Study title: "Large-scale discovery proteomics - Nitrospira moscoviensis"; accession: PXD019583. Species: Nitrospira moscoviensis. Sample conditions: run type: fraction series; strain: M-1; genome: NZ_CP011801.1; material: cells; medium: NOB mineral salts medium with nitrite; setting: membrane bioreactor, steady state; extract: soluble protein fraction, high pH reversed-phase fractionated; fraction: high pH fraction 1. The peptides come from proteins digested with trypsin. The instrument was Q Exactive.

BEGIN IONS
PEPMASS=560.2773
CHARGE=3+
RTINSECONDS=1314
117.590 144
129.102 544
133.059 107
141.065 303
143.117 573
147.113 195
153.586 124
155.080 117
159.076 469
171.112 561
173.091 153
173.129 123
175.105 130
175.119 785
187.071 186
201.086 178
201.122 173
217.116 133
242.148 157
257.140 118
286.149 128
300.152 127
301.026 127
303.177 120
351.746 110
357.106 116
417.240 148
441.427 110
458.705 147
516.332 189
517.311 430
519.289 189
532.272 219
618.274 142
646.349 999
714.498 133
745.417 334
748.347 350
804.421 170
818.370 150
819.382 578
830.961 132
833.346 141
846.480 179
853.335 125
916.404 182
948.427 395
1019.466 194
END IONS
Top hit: TTKDGDSQTVETLQR
Estimated confidence: 99%
PTMs: none; Formula: C67H115N21O29; Monoisotopic mass: 1677.8170 Da; Share of listed intensity explained: 31%; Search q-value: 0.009; Organism: Nitrospira moscoviensis; Observed mass: 1677.810 Da; Stretches of unproven order: T1-D6, S7-Q8, T12-L13
Labelled peaks:
ion	m/z
a2	175.105
y1	175.119
y2-NH3	286.149
y2	303.177
b9-H2O++	458.705
y4	517.311
b6	618.274
y5	646.349
y6	745.417
y7	846.480
b9-H2O	916.404